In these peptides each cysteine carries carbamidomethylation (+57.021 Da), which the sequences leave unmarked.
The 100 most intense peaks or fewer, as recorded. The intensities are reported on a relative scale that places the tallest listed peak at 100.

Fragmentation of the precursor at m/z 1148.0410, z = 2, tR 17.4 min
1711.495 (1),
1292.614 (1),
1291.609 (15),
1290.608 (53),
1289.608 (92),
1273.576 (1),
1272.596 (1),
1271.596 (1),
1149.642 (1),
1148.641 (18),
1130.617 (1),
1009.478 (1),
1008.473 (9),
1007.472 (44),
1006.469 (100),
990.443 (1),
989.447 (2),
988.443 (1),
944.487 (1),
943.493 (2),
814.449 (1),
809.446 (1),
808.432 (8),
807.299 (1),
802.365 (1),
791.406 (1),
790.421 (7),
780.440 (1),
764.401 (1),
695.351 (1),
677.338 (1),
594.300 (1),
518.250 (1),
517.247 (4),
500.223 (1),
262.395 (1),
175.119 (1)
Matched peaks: -
Peptide: unidentified

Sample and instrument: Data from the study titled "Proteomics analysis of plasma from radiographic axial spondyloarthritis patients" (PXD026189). The sample derives from Homo sapiens. Sample details: material: depleted plasma; time: baseline; treatment: none (pre-treatment); clinical group: axial spondyloarthritis, responder. The enzyme used for digestion was trypsin. What were the spectra measured on? Q Exactive HF.